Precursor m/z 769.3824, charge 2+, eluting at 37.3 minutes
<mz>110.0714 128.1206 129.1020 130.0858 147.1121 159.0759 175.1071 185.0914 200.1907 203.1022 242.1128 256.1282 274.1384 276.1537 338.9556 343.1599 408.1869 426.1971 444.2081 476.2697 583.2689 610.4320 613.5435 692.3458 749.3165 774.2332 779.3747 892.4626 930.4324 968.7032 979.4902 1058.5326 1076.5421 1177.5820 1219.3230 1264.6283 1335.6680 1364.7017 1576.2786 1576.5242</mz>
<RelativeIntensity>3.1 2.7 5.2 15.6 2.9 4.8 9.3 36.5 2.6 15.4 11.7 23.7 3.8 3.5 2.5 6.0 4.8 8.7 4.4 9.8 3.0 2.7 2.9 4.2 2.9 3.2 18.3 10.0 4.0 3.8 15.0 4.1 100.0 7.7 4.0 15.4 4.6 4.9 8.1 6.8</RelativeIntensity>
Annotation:
147.1121 → y1
276.1537 → y2
476.2697 → y4
692.3458 → y6
779.3747 → y7
892.4626 → y8
979.4902 → y9
1076.5421 → y10
1177.5820 → y11
1264.6283 → y12
1335.6680 → y13
203.1022 → b2
274.1384 → b3
129.1020 → y1-H2O
130.0858 → y1-NH3
1058.5326 → y10-H2O
185.0914 → b2-H2O
256.1282 → b3-H2O
343.1599 → b4-H2O
444.2081 → b5-H2O
175.1071 → a2
159.0759 → internal-AS
Top candidate: TTASTPSLSSESLEK (0.99)
Mods: none
Molecular formula: C63H108N16O28
Precursor mass error: -1.1 ppm
Bonds covered: 11 of 14
Neutral mass: 1536.750 Da

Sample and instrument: Organism of origin: Schistosoma mansoni. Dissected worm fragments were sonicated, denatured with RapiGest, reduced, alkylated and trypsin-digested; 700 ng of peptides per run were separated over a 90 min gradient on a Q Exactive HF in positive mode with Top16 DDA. Recorded for this sample: material: esophageal fragment of adult worm; time: adult, 45 days after mouse infection. The protease used was trypsin. Measured on Q Exactive HF.